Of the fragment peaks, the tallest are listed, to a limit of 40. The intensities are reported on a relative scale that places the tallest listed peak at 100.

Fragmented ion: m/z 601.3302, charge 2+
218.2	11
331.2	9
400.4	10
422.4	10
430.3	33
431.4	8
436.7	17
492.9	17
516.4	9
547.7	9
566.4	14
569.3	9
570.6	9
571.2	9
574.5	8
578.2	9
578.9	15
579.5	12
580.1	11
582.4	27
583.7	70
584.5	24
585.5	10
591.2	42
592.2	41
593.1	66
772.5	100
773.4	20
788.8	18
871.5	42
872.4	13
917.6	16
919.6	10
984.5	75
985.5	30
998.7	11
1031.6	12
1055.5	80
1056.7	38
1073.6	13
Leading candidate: (+57.02)-INESRDVLAK (strong, 90%)
Chemical formula: C50H88N16O18
Calculated mass: 1200.6463 Da
Error: -0.3 ppm
Backbone bonds with an ion: 6 of 9
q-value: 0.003
Source protein: Coagulation factor XIII A chain (F13a1, Q8BH61)
Protein positions: 613-622
Protein's organism: Mus musculus
Precursor neutral mass: 1200.646 Da
Order not fixed by the main ion series: E3-D6
Explained peaks: {"y2": 218.2, "y3": 331.2, "y4": 430.3, "y8": 917.6, "y9": 1031.6, "y9^2+": 516.4, "b6": 772.5, "b7": 871.5, "b8": 984.5, "b8^2+": 492.9, "b9": 1055.5, "y4 iso1": 431.4, "b6 iso1": 773.4, "b7 iso1": 872.4, "b8 iso1": 985.5, "b9 iso1": 1056.7}

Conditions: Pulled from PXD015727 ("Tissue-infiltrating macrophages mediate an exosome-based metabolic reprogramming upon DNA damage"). Sample organism: Mus musculus. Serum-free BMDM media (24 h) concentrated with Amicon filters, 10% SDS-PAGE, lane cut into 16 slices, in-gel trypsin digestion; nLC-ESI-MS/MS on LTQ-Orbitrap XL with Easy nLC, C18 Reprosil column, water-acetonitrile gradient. Sample conditions: run type: fraction series; material: bone marrow-derived macrophage conditioned medium; medium: serum-free medium; time: 24 hours culture; extract: SDS-PAGE gel slices, in-gel trypsin digest. Enzyme used for proteolysis: trypsin. MS2 resolution: low (0.5 m/z tolerance).